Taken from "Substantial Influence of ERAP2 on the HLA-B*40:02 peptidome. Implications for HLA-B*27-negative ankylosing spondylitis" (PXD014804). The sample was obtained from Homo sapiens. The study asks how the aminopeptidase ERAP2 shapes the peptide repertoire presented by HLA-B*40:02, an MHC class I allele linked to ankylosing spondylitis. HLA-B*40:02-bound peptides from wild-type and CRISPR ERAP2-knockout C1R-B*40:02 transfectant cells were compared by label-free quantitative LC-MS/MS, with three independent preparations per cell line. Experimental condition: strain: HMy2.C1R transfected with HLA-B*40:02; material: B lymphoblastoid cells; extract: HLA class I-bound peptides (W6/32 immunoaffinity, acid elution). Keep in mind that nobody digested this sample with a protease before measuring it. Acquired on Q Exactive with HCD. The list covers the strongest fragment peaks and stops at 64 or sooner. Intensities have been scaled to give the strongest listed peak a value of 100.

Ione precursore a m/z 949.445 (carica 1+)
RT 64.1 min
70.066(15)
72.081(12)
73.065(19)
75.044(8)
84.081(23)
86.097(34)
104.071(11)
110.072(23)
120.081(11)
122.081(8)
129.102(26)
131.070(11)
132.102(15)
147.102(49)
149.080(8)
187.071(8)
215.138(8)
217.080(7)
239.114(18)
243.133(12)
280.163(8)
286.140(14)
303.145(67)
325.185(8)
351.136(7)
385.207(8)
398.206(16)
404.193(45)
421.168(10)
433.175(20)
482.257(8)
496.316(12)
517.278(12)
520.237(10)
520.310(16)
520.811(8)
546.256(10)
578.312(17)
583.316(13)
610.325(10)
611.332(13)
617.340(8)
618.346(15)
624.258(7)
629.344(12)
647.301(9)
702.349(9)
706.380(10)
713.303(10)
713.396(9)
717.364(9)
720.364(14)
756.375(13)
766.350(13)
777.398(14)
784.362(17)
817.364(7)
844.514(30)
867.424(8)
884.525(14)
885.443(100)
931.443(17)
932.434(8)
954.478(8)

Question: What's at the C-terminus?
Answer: Phenylalanine (F).

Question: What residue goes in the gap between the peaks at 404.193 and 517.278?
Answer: It works out to 113.085, which fits leucine or isoleucine (L/I) (residue mass 113.084).

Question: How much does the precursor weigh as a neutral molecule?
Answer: A neutral mass of 948.438 Da follows from (m/z − 1.00728) × 1.

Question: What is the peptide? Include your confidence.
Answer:
1. GDIM[+15.9949]ITHF: 0.99

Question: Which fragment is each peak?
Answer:
303.145  y2
404.193  y3
517.278  y4
777.398  y6
286.140  b3
433.175  b4
546.256  b5
647.301  b6
784.362  b7
713.396  y6-CH4SO
720.364  b7-CH4SO
766.350  b7-H2O
756.375  a7
885.443  precursor-CH4SO
931.443  precursor-H2O
86.097  imm. L/I
110.072  imm. H
120.081  imm. F

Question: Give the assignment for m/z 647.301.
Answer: m/z 647.301 is labelled b6, which refers to the first 6 residues (GDIMIT), charge 1+.

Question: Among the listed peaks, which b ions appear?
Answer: b3, b4, b5, b6 and b7.

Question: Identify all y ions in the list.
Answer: y2, y3, y4 and y6.